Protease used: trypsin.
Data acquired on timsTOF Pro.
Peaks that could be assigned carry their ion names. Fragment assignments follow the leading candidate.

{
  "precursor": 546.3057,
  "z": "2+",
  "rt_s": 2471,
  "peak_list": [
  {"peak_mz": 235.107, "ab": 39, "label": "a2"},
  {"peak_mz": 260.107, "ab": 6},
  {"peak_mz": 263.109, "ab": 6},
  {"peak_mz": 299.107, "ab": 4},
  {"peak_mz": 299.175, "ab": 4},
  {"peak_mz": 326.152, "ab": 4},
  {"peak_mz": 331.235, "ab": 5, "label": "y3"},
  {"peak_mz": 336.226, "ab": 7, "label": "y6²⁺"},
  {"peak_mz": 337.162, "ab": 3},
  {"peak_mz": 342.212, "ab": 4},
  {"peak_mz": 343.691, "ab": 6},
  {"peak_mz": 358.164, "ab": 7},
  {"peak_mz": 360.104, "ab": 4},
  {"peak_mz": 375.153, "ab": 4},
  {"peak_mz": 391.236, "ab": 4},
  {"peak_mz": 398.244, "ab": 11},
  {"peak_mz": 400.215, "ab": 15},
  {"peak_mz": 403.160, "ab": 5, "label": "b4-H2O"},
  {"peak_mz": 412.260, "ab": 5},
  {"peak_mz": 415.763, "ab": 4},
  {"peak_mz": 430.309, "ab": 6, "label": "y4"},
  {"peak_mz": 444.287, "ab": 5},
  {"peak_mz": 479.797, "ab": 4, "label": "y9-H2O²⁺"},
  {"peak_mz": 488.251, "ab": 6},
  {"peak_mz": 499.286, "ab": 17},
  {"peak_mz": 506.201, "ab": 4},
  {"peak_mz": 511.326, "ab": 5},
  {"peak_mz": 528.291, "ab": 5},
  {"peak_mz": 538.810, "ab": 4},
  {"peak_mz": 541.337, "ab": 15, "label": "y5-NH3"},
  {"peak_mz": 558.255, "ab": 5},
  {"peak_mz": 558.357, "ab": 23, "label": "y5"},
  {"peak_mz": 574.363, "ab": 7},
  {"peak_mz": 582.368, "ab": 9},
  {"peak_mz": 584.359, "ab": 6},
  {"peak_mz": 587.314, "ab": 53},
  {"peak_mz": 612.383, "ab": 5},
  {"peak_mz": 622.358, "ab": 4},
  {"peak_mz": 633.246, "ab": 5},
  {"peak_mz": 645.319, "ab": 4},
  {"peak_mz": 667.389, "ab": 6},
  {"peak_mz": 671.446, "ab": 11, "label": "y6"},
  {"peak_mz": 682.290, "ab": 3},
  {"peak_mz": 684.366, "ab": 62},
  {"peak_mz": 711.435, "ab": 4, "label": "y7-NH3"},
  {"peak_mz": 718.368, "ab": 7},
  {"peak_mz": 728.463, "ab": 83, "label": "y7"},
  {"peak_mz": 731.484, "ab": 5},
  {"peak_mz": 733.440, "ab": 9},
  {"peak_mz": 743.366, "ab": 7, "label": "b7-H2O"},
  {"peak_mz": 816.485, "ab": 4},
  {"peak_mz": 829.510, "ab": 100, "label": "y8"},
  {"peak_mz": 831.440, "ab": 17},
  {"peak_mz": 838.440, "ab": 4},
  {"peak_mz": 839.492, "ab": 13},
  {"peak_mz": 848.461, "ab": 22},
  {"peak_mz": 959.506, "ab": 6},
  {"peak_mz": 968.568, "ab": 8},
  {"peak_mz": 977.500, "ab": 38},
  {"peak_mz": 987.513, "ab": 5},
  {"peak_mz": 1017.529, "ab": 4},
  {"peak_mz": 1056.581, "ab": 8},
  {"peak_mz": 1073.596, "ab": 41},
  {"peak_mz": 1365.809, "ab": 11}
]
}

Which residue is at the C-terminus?
K (lysine).

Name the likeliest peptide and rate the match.
  DFTGLQVLAK: 0.99